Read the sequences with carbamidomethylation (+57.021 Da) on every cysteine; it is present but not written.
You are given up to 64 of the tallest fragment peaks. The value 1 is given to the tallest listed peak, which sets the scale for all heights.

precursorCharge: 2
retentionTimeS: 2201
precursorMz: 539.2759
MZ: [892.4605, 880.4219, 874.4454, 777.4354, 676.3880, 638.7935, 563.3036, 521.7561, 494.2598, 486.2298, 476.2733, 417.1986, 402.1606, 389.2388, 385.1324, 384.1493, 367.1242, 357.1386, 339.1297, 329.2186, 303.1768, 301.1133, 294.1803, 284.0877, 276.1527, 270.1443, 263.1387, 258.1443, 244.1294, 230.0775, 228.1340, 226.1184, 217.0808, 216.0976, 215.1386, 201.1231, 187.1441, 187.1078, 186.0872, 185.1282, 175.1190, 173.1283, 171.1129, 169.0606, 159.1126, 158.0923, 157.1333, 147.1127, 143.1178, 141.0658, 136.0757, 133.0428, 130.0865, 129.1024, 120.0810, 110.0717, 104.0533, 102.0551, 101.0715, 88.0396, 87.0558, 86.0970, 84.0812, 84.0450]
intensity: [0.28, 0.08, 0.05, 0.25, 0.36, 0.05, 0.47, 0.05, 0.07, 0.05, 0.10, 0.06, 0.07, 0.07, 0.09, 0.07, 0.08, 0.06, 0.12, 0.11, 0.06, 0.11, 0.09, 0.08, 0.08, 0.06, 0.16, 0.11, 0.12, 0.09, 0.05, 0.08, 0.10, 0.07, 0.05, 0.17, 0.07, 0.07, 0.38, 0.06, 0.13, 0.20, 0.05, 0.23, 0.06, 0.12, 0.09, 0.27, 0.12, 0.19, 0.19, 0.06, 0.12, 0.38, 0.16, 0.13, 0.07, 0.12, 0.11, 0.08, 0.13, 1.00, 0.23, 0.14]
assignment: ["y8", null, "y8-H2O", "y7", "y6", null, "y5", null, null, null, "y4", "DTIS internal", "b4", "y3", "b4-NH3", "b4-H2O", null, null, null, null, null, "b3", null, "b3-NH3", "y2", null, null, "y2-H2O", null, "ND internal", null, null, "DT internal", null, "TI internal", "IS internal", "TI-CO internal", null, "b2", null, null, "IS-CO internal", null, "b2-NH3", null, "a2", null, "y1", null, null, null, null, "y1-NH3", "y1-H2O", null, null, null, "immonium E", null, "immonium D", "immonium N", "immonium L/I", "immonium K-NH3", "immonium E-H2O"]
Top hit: ANDTISSLEK (prob. 0.99)
Modifications: none
Calculated mass: 1076.5350 Da
Explained intensity: 68%
Bonds covered: 8 of 9
From protein: Uncharacterized protein (GL50803_0017249, A8BAF5)
Stretches of unproven order: A1-N2

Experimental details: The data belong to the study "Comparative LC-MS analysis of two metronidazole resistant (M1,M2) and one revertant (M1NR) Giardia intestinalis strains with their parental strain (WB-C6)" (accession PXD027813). organism=Giardia lamblia ATCC 50803. Recorded for this sample: material: trophozoite cells; medium: TYI-S-33; strain: WB-C6; genotype: parental, metronidazole sensitive. Enzymatic digestion was performed using trypsin. Precursors were fragmented using HCD; instrument: Q Exactive Plus.